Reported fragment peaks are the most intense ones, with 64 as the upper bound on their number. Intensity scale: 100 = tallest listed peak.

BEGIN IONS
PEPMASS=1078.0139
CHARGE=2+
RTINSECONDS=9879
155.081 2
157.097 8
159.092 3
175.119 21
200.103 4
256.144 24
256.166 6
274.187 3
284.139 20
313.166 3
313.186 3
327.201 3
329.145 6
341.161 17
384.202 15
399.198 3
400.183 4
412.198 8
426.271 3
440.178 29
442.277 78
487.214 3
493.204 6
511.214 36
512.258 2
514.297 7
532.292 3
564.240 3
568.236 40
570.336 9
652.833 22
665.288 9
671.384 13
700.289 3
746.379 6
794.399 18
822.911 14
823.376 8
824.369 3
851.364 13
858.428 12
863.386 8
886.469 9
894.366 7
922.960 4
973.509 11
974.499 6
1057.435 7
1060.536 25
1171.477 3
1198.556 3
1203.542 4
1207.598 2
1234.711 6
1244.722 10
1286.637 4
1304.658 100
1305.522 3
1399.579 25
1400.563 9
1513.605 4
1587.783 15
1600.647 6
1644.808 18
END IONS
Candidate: (-17.03)-QEAQAGPWPFSSSQTQPAVR
Est. probability: 99%
Other candidates: none in contention
Elemental formula: C95H139N27O31
Monoisotopic mass: 2154.0130 Da
Precursor error: +0.1 ppm
Share of listed intensity explained: 77%
Backbone bonds with an ion: 14 of 19
Protein: Disabled homolog 2 (DAB2, P98082)
Location: 357-376
Measured neutral mass: 2154.013 Da
Stretches of unproven order: Q1-Q4, S13-Q14, P17-A18
Fragment matches: 1304.658 (y12), 442.277 (y4), 568.236 (b6), 511.214 (b5), 440.178 (b4), 1060.536 (y10), 256.144 (PW-28 internal), 652.833 (y12^2), 175.119 (y1), 284.139 (PW internal), 1644.808 (y15), 794.399 (y14^2), 341.161 (GPW internal), 1587.783 (y14), 822.911 (y15^2), 671.384 (y6), 851.364 (b8), 858.428 (y16^2), 973.509 (y9), 665.288 (b7), 886.469 (y8), 570.336 (y5), 412.198 (AGPW internal), 823.376 (a8), 329.145 (EAQ internal), 493.204 (b5-18), 400.183 (EAQA internal), 200.103 (AQ internal), 1286.637 (y12-18), 159.092 (Imm-W), 274.187 (y2), 155.081 (GP internal), 1207.598 (y11)

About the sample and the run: Organism of origin: Homo sapiens. Experimental condition: material: cells; strain: 143B.TK- and its rho0 derivative (mixed); method: SILAC labelling, Q Exactive; silac mix: rho0 cells versus parental 143B.TK- cells. Digestion enzyme: trypsin. Ion dissociation was performed by HCD.